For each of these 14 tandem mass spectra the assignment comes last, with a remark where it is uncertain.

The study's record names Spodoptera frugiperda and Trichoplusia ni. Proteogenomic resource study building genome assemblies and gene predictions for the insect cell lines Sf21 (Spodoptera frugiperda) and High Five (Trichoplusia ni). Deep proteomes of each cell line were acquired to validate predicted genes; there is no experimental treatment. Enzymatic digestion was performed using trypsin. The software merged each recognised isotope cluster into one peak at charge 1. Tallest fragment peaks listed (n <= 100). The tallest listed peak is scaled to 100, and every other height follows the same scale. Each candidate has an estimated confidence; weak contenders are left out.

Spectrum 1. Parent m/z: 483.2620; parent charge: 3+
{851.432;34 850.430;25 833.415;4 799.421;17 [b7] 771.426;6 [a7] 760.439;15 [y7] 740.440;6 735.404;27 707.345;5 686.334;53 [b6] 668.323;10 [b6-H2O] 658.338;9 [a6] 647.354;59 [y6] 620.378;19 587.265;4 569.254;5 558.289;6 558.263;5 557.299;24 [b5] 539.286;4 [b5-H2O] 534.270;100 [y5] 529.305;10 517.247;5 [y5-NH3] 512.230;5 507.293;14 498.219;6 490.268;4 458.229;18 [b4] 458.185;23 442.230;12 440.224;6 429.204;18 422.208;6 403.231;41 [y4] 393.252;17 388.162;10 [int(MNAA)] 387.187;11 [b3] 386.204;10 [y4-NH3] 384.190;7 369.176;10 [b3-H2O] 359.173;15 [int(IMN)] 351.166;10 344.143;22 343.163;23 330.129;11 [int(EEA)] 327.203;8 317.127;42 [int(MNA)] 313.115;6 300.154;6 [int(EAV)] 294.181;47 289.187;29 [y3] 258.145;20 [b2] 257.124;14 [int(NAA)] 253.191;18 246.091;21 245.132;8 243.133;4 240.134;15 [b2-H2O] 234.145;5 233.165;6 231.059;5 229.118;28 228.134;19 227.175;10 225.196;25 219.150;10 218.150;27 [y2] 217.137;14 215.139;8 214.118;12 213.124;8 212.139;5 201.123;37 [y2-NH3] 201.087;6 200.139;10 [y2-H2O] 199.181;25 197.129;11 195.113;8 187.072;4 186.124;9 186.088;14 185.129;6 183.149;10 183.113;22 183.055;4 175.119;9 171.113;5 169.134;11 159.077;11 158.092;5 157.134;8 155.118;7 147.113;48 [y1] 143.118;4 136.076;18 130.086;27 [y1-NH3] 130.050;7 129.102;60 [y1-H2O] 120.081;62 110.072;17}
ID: KEEAVEIIMNAAK at M+2 (confidence 0.99)
Modified residues: none
Calculated monoisotopic mass: 1444.7596 Da
Backbone bonds with an ion: 11 of 12

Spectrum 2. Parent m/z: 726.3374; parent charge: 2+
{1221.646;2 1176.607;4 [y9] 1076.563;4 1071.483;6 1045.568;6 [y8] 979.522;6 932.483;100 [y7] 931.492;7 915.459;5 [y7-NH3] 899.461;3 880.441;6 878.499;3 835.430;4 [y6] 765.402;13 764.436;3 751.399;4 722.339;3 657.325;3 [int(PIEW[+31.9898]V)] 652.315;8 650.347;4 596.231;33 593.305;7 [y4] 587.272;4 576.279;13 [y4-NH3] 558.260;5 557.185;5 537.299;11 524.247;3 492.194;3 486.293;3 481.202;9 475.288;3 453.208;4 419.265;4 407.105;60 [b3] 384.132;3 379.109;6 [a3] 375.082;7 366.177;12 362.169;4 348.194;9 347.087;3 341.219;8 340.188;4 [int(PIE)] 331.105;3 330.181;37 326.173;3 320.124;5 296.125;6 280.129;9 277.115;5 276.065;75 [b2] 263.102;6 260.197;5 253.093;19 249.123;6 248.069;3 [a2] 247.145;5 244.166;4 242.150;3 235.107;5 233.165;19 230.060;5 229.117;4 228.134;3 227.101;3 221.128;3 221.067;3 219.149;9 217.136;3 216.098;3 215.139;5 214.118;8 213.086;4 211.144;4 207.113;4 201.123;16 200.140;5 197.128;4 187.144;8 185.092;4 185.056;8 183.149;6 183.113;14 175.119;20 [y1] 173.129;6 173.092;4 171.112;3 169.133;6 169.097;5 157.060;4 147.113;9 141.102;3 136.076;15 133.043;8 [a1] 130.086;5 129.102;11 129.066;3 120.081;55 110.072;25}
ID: C[+57.0215]DMIPIEW[+31.9898]VTR (confidence 0.85)
Modified residues: carbamidomethylation on C1 and dioxidation on W8
Calculated monoisotopic mass: 1450.6585 Da
Backbone bonds with an ion: 6 of 10

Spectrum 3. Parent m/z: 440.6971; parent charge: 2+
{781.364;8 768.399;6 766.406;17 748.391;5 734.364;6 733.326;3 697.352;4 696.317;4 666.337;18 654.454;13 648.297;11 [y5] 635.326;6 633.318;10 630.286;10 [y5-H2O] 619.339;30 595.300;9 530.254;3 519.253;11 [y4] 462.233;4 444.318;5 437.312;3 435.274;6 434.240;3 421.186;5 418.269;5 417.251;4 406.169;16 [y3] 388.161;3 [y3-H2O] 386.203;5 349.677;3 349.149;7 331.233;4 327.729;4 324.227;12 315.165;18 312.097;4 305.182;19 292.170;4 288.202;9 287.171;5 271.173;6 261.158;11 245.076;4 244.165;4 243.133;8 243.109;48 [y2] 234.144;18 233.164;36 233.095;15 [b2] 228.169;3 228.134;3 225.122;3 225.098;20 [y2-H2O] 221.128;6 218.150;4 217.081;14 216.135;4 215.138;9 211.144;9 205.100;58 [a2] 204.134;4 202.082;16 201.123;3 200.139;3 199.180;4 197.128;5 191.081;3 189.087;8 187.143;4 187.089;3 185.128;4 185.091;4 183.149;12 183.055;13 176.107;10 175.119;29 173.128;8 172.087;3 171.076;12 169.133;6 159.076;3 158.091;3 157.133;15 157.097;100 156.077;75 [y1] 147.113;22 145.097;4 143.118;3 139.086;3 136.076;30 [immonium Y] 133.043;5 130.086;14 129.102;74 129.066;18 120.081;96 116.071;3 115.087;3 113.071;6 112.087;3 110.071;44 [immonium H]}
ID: TMELYSH (confidence 0.98)
Modified residues: none
Calculated monoisotopic mass: 879.3797 Da
Backbone bonds with an ion: 5 of 6

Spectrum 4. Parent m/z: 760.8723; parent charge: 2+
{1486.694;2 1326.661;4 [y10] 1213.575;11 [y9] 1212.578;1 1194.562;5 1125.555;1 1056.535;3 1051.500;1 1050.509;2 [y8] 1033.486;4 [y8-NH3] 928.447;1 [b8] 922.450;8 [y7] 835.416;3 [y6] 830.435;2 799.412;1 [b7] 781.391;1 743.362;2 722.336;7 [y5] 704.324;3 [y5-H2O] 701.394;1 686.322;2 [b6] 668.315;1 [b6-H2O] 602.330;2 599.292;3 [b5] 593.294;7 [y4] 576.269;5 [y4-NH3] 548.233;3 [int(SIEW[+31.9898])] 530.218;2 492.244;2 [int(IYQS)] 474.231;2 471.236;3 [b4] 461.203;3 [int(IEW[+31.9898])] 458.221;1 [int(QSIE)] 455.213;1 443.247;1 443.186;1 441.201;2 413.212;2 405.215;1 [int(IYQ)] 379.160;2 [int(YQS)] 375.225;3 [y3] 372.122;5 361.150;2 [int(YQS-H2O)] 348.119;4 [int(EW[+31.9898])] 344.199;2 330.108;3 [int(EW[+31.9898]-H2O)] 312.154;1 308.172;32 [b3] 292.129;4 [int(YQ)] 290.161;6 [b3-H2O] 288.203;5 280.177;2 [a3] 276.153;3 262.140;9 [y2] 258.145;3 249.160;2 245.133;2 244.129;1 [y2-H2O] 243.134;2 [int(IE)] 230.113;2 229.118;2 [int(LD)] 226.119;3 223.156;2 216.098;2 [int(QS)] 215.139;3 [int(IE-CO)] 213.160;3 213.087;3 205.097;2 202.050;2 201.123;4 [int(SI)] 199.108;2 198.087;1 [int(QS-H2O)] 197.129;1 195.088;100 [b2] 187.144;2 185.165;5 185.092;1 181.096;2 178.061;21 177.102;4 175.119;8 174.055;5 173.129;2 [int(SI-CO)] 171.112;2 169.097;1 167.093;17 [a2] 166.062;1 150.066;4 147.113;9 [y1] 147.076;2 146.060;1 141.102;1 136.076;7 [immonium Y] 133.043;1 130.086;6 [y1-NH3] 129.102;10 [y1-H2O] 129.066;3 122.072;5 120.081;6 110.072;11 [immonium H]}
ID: GHIYQSIEW[+31.9898]LDK (confidence 0.90)
Modified residues: dioxidation on W9
Calculated monoisotopic mass: 1519.7307 Da
Backbone bonds with an ion: 10 of 11

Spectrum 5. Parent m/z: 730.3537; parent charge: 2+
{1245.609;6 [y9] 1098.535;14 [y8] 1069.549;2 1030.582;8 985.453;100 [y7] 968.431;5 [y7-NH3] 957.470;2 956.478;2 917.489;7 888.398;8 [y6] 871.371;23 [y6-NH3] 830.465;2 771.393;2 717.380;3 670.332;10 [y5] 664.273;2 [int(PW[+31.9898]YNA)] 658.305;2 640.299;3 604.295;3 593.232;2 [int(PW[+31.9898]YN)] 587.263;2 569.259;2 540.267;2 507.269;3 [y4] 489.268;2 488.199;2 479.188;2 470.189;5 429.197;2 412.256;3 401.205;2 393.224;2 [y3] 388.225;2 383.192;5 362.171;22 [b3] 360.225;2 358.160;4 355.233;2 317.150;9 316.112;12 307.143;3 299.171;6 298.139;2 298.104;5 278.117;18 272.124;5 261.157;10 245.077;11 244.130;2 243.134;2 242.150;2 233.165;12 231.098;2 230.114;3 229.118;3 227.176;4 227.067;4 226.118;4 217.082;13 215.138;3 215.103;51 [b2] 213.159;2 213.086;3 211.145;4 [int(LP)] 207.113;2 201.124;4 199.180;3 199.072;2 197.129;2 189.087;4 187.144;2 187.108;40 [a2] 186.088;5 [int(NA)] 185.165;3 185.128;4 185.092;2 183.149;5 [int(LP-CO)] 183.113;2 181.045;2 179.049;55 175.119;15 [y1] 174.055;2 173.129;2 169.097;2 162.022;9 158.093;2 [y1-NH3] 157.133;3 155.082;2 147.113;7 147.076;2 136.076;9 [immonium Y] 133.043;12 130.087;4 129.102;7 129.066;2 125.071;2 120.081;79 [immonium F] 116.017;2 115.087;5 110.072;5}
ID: DVFLPW[+31.9898]YNAFR (confidence 0.90)
Modified residues: dioxidation on W6
Calculated monoisotopic mass: 1458.6932 Da
Backbone bonds with an ion: 8 of 10

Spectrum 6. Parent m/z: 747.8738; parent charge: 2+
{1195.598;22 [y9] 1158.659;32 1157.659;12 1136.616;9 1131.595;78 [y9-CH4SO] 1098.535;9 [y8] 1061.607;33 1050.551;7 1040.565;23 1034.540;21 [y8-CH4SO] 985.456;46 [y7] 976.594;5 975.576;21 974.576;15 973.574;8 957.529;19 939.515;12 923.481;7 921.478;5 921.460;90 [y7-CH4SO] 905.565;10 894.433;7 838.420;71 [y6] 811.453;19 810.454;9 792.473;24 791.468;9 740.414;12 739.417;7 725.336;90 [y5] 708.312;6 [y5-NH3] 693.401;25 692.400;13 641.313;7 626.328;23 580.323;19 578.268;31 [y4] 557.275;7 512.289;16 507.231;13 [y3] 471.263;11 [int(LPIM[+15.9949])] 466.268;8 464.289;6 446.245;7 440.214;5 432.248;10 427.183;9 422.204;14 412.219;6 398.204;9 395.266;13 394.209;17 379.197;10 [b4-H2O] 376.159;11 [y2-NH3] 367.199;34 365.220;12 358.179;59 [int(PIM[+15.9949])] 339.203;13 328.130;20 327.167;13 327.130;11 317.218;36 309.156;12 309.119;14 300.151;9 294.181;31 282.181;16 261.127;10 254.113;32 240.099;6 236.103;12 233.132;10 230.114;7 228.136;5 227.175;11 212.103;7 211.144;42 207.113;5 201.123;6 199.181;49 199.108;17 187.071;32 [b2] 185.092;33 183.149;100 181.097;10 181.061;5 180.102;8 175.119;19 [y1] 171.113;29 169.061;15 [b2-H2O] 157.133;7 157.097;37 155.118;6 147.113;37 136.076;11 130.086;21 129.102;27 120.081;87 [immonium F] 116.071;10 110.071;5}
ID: EGLPIM[+15.9949]IFANW[+31.9898]R (confidence 0.90)
Modified residues: oxidation on M6 and dioxidation on W11
Calculated monoisotopic mass: 1493.7337 Da
Backbone bonds with an ion: 9 of 11

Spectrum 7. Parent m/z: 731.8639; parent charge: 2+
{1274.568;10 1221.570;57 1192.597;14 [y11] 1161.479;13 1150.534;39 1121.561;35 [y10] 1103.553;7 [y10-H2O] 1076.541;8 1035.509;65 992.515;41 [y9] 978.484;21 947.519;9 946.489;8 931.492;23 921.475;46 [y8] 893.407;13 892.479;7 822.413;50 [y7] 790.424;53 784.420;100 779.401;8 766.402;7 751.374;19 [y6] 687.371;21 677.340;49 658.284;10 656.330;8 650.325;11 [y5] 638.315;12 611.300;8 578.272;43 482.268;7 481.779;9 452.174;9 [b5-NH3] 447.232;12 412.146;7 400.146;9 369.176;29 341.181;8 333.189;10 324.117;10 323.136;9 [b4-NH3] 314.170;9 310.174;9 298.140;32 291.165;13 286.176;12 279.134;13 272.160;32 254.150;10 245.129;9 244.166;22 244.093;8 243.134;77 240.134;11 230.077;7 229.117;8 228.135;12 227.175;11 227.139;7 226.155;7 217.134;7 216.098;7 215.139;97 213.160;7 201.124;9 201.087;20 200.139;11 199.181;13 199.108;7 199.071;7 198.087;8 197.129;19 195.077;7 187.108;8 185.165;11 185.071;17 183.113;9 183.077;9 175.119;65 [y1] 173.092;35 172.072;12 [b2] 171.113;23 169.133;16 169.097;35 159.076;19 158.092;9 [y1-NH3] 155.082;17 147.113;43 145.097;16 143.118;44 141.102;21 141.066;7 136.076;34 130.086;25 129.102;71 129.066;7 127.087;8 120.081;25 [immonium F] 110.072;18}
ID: GNPAEAVATFNVDR at M+2 (confidence 0.99)
Modified residues: none
Calculated monoisotopic mass: 1459.7056 Da
Backbone bonds with an ion: 9 of 13

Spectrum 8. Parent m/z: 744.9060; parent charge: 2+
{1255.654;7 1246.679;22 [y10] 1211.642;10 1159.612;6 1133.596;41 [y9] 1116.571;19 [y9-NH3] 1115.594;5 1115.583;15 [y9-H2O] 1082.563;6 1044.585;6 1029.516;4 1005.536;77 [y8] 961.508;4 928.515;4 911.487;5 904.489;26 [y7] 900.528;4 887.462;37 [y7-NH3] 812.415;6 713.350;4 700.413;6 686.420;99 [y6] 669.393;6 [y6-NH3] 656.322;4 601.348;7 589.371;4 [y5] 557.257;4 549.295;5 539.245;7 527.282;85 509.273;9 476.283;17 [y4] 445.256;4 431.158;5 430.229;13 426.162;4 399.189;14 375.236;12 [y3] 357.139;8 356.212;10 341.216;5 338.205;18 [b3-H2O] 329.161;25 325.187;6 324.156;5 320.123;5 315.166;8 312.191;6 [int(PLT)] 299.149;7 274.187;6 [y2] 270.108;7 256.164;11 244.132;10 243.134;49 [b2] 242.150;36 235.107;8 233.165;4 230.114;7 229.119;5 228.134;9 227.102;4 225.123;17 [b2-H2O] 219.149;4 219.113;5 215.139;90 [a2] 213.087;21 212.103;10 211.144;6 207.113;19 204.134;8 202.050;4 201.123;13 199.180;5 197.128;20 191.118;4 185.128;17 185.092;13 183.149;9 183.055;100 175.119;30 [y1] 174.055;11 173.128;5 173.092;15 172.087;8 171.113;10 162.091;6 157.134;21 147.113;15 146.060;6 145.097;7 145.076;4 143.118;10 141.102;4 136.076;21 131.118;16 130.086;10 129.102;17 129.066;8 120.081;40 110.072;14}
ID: EILQTW[+31.9898]PLTTVR (confidence 0.90)
Modified residues: dioxidation on W6
Calculated monoisotopic mass: 1487.7984 Da
Backbone bonds with an ion: 10 of 11

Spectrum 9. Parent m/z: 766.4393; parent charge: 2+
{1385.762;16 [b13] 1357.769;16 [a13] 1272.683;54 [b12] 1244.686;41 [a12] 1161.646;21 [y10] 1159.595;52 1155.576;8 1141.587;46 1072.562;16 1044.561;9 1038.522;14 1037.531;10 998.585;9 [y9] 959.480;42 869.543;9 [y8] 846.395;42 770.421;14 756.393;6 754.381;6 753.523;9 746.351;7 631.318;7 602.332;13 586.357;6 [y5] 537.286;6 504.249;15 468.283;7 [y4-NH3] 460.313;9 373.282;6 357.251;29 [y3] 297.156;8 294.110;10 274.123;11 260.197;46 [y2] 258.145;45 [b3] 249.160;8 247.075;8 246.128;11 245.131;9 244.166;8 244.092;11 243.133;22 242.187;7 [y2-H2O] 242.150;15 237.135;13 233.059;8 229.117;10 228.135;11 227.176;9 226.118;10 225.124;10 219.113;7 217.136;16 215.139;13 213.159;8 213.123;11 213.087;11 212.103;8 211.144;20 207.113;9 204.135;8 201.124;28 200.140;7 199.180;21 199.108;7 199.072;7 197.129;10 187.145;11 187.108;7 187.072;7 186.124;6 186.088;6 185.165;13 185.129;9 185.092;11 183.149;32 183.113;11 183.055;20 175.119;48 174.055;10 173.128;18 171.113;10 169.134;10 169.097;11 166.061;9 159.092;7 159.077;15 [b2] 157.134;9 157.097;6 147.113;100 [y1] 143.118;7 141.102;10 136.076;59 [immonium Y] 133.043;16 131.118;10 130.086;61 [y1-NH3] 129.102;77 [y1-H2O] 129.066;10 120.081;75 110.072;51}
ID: TGVIYEAVLTQPIK (confidence 0.95)
Modified residues: none
Calculated monoisotopic mass: 1530.8657 Da
Backbone bonds with an ion: 9 of 13
Further peaks fit a co-eluting peptide: SSSALREDIISLIK, charge 2, m/z 766.44; its peaks: y3 at 373.282, y4 at 460.313, b8 at 846.395, b9 at 959.480, b10 at 1072.562, b11 at 1159.595

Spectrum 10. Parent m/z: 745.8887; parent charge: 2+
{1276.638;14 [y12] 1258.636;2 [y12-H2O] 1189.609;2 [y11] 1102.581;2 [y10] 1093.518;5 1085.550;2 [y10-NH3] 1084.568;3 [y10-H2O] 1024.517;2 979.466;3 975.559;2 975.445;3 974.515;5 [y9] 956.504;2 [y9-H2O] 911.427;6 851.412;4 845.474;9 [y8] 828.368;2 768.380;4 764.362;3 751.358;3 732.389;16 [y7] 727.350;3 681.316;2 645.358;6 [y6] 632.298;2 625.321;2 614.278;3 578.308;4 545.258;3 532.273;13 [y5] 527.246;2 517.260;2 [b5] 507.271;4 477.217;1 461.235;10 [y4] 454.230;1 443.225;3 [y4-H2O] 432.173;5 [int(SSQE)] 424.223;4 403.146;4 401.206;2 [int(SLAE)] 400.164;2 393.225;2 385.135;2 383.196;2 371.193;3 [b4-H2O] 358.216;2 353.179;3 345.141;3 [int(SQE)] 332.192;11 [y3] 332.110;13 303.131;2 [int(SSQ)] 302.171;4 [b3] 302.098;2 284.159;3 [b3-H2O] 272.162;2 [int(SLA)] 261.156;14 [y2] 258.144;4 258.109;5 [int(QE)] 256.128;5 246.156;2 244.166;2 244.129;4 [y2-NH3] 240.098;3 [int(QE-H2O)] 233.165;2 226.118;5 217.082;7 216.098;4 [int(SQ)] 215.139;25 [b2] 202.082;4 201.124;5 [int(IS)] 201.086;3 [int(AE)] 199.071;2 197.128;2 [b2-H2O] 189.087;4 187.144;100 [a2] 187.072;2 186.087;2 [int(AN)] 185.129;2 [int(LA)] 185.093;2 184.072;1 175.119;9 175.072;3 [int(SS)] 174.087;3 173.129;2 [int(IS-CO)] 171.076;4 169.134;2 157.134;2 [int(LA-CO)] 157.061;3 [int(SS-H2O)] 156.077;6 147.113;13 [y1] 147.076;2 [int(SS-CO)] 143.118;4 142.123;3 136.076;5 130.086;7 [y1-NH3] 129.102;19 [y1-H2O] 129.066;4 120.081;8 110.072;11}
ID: TISSQELSLAEANK (confidence 0.99)
Modified residues: none
Calculated monoisotopic mass: 1489.7624 Da
Backbone bonds with an ion: 12 of 13

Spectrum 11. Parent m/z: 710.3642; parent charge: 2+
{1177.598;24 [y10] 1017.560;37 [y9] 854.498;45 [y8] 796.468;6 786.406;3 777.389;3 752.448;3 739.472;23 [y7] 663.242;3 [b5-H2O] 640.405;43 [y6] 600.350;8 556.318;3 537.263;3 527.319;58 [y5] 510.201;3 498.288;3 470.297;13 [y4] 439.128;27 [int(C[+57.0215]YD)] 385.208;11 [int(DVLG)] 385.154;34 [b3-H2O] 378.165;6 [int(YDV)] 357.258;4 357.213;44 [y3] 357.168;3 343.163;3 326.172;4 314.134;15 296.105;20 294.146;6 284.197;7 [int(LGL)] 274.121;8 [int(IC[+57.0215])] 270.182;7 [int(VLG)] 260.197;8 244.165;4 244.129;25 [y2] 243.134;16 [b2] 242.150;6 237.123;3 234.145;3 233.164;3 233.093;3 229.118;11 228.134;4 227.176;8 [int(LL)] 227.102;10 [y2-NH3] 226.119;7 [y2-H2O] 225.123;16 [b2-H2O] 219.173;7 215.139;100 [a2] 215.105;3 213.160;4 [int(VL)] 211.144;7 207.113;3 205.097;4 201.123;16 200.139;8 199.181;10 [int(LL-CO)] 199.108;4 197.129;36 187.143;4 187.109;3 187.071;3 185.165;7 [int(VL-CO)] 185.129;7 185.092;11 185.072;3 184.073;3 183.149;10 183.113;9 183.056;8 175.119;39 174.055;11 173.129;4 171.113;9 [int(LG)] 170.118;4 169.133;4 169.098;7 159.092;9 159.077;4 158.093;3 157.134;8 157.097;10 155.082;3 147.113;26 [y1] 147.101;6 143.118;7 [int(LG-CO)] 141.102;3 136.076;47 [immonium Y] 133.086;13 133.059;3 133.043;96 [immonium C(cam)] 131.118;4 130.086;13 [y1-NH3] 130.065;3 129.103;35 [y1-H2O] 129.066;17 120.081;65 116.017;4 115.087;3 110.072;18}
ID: EIC[+57.0215]YDVLGLLD[-18.0106]K (confidence 0.90)
Modified residues: carbamidomethylation on C3 and dehydration on D11
Calculated monoisotopic mass: 1418.7116 Da
Backbone bonds with an ion: 10 of 11

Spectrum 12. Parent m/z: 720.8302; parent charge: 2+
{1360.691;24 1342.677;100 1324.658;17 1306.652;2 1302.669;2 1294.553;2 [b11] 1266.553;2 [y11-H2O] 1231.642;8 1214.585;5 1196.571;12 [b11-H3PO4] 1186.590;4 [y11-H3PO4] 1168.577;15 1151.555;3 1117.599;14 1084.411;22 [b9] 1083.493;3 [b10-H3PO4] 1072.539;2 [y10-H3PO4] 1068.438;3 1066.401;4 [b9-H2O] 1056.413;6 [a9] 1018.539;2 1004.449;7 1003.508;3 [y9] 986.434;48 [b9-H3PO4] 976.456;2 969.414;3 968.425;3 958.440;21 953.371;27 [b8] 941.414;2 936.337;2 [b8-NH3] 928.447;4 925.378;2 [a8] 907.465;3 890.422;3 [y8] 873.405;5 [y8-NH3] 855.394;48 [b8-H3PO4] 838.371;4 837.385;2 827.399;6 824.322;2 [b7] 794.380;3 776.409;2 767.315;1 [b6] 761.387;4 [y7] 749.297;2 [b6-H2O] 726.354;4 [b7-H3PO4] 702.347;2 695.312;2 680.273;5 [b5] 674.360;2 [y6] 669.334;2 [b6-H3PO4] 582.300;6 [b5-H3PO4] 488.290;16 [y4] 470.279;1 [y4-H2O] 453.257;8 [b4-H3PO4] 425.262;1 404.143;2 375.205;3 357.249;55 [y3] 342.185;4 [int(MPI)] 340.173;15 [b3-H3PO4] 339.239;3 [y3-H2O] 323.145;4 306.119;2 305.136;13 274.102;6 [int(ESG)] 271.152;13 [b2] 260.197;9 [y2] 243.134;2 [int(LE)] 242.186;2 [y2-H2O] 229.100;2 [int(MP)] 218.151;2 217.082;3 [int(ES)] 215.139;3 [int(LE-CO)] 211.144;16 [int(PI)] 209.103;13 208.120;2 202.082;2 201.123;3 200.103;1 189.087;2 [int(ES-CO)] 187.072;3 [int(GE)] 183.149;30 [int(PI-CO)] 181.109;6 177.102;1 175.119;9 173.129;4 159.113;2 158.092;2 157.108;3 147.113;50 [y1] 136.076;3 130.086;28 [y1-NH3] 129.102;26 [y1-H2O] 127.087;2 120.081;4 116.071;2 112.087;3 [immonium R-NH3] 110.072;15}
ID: RNS[+79.9663]LESGEMPIK (confidence 0.99)
Modified residues: phosphorylation on S3
Calculated monoisotopic mass: 1439.6480 Da
Backbone bonds with an ion: 10 of 11

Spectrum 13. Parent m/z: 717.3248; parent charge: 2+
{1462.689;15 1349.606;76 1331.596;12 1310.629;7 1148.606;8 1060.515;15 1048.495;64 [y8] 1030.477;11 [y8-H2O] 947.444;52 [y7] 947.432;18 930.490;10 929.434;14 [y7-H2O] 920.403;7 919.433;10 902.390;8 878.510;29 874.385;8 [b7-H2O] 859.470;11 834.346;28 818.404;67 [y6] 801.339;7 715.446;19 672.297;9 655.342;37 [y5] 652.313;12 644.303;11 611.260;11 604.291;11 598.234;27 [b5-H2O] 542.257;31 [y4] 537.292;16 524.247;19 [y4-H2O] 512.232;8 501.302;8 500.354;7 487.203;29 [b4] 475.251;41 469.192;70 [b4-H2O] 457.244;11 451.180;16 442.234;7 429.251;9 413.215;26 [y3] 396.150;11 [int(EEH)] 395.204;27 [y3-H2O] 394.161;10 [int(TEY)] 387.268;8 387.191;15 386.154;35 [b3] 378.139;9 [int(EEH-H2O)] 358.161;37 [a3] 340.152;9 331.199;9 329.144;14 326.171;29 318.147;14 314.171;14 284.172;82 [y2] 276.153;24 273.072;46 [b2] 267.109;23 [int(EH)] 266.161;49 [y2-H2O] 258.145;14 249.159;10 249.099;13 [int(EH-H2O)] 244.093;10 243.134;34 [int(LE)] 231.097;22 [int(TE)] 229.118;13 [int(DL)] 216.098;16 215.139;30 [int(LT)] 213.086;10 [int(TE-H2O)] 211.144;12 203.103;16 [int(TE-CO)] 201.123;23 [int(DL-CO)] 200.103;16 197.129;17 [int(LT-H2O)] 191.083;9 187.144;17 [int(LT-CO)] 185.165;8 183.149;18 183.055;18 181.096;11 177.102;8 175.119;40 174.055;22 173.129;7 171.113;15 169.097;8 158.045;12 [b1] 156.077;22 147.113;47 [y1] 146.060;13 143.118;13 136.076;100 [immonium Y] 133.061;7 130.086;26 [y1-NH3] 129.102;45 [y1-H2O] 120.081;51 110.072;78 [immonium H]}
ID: [+27.9949]-EDLTEYLEEHK (confidence 0.90)
Modified residues: formylation on the N-terminus
Calculated monoisotopic mass: 1432.6358 Da
Backbone bonds with an ion: 10 of 10

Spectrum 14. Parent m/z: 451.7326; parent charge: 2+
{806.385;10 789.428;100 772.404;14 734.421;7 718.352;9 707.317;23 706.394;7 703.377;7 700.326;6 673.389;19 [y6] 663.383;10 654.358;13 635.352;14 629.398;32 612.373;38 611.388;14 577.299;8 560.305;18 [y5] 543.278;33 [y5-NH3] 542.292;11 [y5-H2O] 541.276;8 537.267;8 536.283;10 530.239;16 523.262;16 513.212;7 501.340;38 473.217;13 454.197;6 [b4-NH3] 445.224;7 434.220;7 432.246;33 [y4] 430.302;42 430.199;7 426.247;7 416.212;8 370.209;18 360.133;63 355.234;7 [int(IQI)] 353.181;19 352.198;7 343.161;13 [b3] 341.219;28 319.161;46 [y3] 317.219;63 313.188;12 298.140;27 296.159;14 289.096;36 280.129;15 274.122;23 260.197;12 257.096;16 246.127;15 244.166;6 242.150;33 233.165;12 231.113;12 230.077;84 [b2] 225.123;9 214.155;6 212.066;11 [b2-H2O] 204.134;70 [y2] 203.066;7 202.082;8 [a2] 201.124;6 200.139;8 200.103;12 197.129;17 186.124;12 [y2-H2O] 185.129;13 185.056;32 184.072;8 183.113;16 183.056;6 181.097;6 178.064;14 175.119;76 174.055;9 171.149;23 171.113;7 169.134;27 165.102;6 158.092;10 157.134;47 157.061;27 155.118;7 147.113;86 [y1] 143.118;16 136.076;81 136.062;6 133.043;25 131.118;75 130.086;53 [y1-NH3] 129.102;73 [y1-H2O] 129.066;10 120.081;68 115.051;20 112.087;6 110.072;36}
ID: NN[+0.9840]IQIDGK (confidence 0.60) or N[+0.9840]NIQIDGK (confidence 0.40)
Localization is not certain.